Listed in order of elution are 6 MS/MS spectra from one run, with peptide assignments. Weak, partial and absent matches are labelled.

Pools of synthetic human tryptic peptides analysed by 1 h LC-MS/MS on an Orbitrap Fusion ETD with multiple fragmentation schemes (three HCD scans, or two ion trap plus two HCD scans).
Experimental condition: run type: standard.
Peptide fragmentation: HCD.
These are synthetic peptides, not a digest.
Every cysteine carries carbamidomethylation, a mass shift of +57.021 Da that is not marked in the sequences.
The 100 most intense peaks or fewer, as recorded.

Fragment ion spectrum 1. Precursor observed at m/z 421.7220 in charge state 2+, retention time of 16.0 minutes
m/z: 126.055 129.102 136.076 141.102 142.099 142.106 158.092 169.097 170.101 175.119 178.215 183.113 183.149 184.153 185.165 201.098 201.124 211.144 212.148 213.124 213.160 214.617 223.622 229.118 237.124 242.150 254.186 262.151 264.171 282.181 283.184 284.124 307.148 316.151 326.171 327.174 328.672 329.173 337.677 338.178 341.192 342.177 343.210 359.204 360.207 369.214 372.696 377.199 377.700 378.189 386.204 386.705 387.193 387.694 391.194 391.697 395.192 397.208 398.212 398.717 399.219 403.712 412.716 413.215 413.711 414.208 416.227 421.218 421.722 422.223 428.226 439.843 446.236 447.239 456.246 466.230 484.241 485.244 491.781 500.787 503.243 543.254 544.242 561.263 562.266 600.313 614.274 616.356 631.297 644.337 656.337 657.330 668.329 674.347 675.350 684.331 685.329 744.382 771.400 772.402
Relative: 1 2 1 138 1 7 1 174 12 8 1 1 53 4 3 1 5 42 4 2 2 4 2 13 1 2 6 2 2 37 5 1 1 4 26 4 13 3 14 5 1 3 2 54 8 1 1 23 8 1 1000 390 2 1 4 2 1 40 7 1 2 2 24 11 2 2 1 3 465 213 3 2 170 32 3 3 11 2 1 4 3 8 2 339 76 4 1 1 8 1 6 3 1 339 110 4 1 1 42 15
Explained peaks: 141.102 [a2], 142.106 [a2 M+1], 158.092 [y1-NH3], 169.097 [b2], 170.101 [b2 M+1], 175.119 [y1], 183.149 [int(PL-CO)], 184.153 [int(PL-CO) M+1], 201.124 [int(LD-CO)], 211.144 [int(PL)], 212.148 [int(PL) M+1], 214.617 [y4-H2O^2], 223.622 [y4^2], 229.118 [int(LD)], 254.186 [a3], 262.151 [y2], 264.171 [b3-H2O], 282.181 [b3], 283.184 [b3 M+1], 316.151 [int(LDS)], 326.171 [int(PLD)], 327.174 [int(PLD) M+1], 328.672 [y6-H2O^2], 329.173 [y6-H2O^2 M+1], 337.677 [y6^2], 338.178 [y6^2 M+1], 341.192 [y3-H2O], 342.177 [y3-NH3], 359.204 [y3], 360.207 [y3 M+1], 369.214 [a4], 377.199 [y7-H2O^2], 377.700 [y7-H2O^2 M+1], 386.204 [y7^2], 386.705 [y7^2 M+1], 397.208 [b4], 398.212 [b4 M+1], 399.219 [b4 M+2], 412.716 [p-H2O^2], 413.215 [p-H2O^2 M+1], 421.722 [p^2], 422.223 [p^2 M+1], 428.226 [y4-H2O], 446.236 [y4], 447.239 [y4 M+1], 456.246 [a5], 466.230 [b5-H2O], 484.241 [b5], 485.244 [b5 M+1], 543.254 [y5-H2O], 544.242 [y5-NH3], 561.263 [y5], 562.266 [y5 M+1], 656.337 [y6-H2O], 668.329 [b7], 674.347 [y6], 675.350 [y6 M+1], 771.400 [y7], 772.402 [y7 M+1]
Leading candidate: APLDSPSR (99%)
Chemical formula: C35H59N11O13 | Precursor mass error: +0.1 ppm

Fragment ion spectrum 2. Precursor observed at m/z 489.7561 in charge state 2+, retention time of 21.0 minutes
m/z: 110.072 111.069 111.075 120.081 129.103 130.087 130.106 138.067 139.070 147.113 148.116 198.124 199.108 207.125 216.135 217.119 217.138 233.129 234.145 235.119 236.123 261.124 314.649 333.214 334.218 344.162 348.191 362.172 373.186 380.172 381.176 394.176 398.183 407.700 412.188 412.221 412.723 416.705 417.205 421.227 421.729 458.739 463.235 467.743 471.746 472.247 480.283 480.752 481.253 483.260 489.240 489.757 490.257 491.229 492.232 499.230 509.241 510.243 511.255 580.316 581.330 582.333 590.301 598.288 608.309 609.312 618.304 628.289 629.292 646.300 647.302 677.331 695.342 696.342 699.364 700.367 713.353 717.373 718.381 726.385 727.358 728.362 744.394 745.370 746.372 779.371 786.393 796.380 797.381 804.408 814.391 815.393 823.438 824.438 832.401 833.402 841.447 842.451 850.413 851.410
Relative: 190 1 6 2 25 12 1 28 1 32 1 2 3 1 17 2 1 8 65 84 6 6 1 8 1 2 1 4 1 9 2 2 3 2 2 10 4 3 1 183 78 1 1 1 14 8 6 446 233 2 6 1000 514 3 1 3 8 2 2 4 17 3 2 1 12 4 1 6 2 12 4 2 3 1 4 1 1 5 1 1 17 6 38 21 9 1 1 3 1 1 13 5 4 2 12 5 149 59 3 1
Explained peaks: 110.072 [H immonium], 111.075 [H immonium M+1], 120.081 [F immonium], 129.103 [y1-H2O], 130.087 [y1-NH3], 130.106 [y1-H2O M+1], 147.113 [y1], 148.116 [y1 M+1], 207.125 [a2], 216.135 [y2-H2O], 217.119 [y2-NH3], 217.138 [y2-H2O M+1], 233.129 [int(PY-CO)], 234.145 [y2], 235.119 [b2], 236.123 [b2 M+1], 261.124 [int(PY)], 314.649 [b5-H2O^2], 333.214 [y3], 334.218 [y3 M+1], 344.162 [int(PYT-H2O)], 348.191 [int(TFV)], 362.172 [int(PYT)], 373.186 [b6^2], 380.172 [b3-H2O], 381.176 [b3-H2O M+1], 394.176 [int(YTF-H2O)], 398.183 [b3], 407.700 [b7-H2O^2], 412.188 [int(YTF)], 412.221 [y7-H2O^2], 412.723 [y7-H2O^2 M+1], 416.705 [b7^2], 417.205 [b7^2 M+1], 421.227 [y7^2], 421.729 [y7^2 M+1], 480.283 [y4], 480.752 [p-H2O^2], 481.253 [p-H2O^2 M+1], 489.757 [p^2], 490.257 [p^2 M+1], 499.230 [b4], 509.241 [int(PYTF)], 510.243 [int(PYTF) M+1], 511.255 [int(YTFV)], 581.330 [y5], 582.333 [y5 M+1], 608.309 [int(PYTFV)], 609.312 [int(PYTFV) M+1], 618.304 [a5], 628.289 [b5-H2O], 629.292 [b5-H2O M+1], 646.300 [b5], 647.302 [b5 M+1], 695.342 [int(PYTFVS)], 696.342 [int(PYTFVS) M+1], 717.373 [a6], 718.381 [a6 M+1], 726.385 [y6-H2O], 727.358 [b6-H2O], 728.362 [b6-H2O M+1], 744.394 [y6], 745.370 [b6], 746.372 [b6 M+1], 804.408 [a7], 814.391 [b7-H2O], 815.393 [b7-H2O M+1], 823.438 [y7-H2O], 824.438 [y7-H2O M+1], 832.401 [b7], 833.402 [b7 M+1], 841.447 [y7], 842.451 [y7 M+1]
Leading candidate: HPYTFVSK (99%)
Chemical formula: C47H67N11O12 | Precursor mass error: +0.6 ppm

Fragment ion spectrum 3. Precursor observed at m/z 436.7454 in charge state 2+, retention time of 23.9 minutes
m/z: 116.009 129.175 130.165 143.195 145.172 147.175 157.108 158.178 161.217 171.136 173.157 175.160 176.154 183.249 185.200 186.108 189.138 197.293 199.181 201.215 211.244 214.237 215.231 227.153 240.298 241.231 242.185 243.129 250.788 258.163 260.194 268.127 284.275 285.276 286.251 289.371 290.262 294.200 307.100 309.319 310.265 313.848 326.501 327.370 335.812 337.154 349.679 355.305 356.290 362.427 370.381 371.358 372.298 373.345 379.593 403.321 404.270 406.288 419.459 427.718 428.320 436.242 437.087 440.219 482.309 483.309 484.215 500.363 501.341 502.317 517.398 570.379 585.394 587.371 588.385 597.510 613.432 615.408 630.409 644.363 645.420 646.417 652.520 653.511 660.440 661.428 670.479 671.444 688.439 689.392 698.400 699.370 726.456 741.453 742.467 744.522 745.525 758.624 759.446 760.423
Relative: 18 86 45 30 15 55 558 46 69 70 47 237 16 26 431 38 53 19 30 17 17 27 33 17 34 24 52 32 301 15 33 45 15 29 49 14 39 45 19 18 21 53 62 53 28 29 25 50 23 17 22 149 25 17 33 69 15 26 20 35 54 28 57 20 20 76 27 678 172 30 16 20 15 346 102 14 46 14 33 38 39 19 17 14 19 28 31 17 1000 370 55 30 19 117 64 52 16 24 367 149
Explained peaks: 157.108 [y1-H2O]
Leading candidate: LATSPLDR (60%)

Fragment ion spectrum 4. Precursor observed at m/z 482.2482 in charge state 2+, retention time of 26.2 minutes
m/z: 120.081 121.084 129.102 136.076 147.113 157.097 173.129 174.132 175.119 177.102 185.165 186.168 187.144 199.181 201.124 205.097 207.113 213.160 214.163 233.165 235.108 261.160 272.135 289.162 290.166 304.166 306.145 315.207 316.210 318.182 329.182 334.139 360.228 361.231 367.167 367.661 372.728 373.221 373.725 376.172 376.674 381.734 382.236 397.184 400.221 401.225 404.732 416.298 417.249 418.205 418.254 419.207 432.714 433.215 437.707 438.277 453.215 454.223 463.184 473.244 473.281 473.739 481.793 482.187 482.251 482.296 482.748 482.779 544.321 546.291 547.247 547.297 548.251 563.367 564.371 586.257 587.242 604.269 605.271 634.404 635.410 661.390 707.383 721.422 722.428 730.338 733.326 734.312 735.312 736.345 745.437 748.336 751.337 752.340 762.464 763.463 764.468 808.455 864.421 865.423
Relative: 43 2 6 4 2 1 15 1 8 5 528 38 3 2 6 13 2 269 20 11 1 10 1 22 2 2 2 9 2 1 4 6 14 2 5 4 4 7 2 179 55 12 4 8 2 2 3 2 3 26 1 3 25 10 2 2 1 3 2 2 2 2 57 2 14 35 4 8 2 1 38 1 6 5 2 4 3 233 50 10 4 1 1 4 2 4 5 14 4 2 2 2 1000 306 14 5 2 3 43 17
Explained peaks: 120.081 [F immonium], 121.084 [F immonium M+1], 175.119 [y1], 177.102 [int(FG-CO)], 185.165 [a2], 186.168 [a2 M+1], 205.097 [int(FG)], 213.160 [b2], 214.163 [b2 M+1], 233.165 [int(IF-CO)], 261.160 [int(IF)], 272.135 [y2-NH3], 289.162 [y2], 290.166 [y2 M+1], 318.182 [int(IFG)], 334.139 [int(FGE)], 360.228 [b3], 361.231 [b3 M+1], 367.167 [y6-H2O^2], 367.661 [y6-NH3^2], 376.172 [y6^2], 376.674 [y6^2 M+1], 417.249 [b4], 418.205 [y3], 418.254 [b4 M+1], 419.207 [y3 M+1], 432.714 [y7^2], 433.215 [y7^2 M+1], 463.184 [int(FGEE)], 473.244 [p-H2O^2], 473.739 [p-NH3^2], 482.251 [p^2], 482.748 [p^2 M+1], 546.291 [b5], 547.247 [y4], 548.251 [y4 M+1], 586.257 [y5-H2O], 587.242 [y5-NH3], 604.269 [y5], 605.271 [y5 M+1], 733.326 [y6-H2O], 734.312 [y6-NH3], 735.312 [y6-NH3 M+1], 751.337 [y6], 752.340 [y6 M+1], 864.421 [y7], 865.423 [y7 M+1]
Leading candidate: VIFGEENR (99%)
Chemical formula: C42H66N12O14 | Precursor mass error: -0.3 ppm

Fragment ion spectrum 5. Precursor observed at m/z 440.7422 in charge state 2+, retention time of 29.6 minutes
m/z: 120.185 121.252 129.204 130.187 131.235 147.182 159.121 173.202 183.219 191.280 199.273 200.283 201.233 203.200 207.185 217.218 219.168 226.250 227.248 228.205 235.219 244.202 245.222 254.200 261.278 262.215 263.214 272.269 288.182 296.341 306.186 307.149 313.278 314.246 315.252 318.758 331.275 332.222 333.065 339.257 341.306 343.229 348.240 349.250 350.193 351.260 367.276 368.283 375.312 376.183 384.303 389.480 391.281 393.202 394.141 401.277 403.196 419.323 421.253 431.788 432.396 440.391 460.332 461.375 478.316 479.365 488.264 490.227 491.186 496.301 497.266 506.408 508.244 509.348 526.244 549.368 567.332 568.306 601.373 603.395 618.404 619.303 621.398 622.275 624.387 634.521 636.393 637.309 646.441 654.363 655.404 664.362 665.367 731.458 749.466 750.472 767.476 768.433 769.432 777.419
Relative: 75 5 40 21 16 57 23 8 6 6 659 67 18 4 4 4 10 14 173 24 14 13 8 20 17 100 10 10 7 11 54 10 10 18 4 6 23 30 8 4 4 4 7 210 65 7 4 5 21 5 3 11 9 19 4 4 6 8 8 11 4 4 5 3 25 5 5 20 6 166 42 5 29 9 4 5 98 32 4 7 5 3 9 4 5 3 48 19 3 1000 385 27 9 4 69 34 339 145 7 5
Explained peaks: none
Leading candidate: ILSAFSDK (60%)

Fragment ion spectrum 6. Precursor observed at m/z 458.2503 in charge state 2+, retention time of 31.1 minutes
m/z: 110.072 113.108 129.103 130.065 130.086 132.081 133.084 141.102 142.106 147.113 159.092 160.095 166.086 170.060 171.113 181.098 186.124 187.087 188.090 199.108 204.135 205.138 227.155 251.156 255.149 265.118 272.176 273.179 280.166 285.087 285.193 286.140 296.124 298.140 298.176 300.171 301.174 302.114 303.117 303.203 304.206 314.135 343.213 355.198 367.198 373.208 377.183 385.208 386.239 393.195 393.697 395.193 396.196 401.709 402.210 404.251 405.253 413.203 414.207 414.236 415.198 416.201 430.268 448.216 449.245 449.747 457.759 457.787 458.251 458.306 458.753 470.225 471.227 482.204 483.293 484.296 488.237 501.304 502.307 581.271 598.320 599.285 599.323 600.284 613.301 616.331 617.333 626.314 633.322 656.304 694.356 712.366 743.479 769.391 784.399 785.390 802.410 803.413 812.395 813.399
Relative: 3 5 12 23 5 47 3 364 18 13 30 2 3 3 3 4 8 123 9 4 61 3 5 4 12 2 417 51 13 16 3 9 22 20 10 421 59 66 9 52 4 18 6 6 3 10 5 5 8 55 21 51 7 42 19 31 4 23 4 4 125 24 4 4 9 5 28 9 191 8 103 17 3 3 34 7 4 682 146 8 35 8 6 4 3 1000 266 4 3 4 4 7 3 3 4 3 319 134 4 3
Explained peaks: 129.103 [y1-H2O], 130.086 [y1-NH3], 147.113 [y1], 159.092 [W immonium], 160.095 [W immonium M+1], 171.113 [int(PT-CO)], 181.098 [int(PT-H2O)], 186.124 [y2-H2O], 199.108 [int(PT)], 204.135 [y2], 205.138 [y2 M+1], 251.156 [y5^2], 272.176 [a2], 273.179 [a2 M+1], 280.166 [int(PTV-H2O)], 285.193 [y3-H2O], 296.124 [int(DPT-H2O)], 298.176 [int(PTV)], 300.171 [b2], 301.174 [b2 M+1], 302.114 [int(WD)], 303.117 [int(WD) M+1], 303.203 [y3], 304.206 [y3 M+1], 314.135 [int(DPT)], 355.198 [int(PTVG)], 386.239 [y4-H2O], 393.195 [y7-NH3^2], 393.697 [y7-NH3^2 M+1], 401.709 [y7^2], 402.210 [y7^2 M+1], 404.251 [y4], 405.253 [y4 M+1], 413.203 [int(DPTV)], 414.207 [int(DPTV) M+1], 415.198 [b3], 416.201 [b3 M+1], 449.245 [p-H2O^2], 449.747 [p-H2O^2 M+1], 458.251 [p^2], 458.753 [p^2 M+1], 483.293 [y5-H2O], 484.296 [y5-H2O M+1], 501.304 [y5], 502.307 [y5 M+1], 598.320 [y6-H2O], 599.323 [y6-H2O M+1], 613.301 [b5], 616.331 [y6], 617.333 [y6 M+1], 694.356 [b6-H2O], 712.366 [b6], 769.391 [b7], 784.399 [y7-H2O], 785.390 [y7-NH3], 802.410 [y7], 803.413 [y7 M+1]
Leading candidate: LWDPTVGK (99%)
Chemical formula: C43H66N10O12 | Precursor mass error: -0.1 ppm